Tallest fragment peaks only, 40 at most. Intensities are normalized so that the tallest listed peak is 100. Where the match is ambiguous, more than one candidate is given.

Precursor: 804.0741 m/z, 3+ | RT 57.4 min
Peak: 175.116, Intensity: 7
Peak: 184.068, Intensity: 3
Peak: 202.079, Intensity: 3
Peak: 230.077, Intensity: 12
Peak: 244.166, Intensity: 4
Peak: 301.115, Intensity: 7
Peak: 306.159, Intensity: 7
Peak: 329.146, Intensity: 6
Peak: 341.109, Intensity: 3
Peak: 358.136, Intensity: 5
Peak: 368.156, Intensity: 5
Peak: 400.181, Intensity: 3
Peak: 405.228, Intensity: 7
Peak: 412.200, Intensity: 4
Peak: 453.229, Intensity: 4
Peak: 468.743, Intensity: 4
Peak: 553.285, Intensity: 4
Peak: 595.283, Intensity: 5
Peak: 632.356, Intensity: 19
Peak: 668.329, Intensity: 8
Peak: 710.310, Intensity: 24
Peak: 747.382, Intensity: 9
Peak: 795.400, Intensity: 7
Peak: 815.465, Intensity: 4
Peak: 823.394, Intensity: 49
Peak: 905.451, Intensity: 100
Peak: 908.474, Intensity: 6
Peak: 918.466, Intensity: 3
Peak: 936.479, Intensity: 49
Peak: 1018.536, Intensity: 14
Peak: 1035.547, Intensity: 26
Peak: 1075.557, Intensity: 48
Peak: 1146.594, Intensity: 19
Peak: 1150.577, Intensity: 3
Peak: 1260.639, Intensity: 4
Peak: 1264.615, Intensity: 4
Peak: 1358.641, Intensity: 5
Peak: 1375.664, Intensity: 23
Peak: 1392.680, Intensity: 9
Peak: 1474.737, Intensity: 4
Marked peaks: int. N(+0.98)N-CO = 202.079 | int. N(+0.98)N = 230.077 | int. N(+0.98)NA = 301.115 | y2 = 306.159 | int. VN(+0.98)N = 329.146 | int. N(+0.98)NAG = 358.136 | b3 = 368.156 | int. VN(+0.98)NA = 400.181 | y3 = 405.228 | b8++ = 412.200 | y8++ = 453.229 | b9++ = 468.743 | b6 = 595.283 | y5 = 632.356 | b13++ = 668.329 | b7 = 710.310 | y6 = 747.382 | b16-NH3++ = 795.400 | b8 = 823.394 | y8 = 905.451 | y17++ = 908.474 | b9-H2O = 918.466 | b9 = 936.479 | y9 = 1018.536 | b10 = 1035.547 | y10 = 1075.557 | y11 = 1146.594 | b11 = 1150.577 | y12 = 1260.639 | b12 = 1264.615 | y13-NH3 = 1358.641 | y13 = 1375.664 | b14 = 1392.680 | y14 = 1474.737
Best hit: TEHGGLDILVN(+0.98)NAGITGDNLVMR (95%)
Mods: deamidation on N11
Mass error: +1.9 ppm
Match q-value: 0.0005
From protein: 3-oxoacyl-[acyl-carrier-protein] reductase (fabG, A0A6L9JFR1)

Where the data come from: The sample derives from Photorhabdus laumondii. The protease used was trypsin. Acquisition was done on Q Exactive.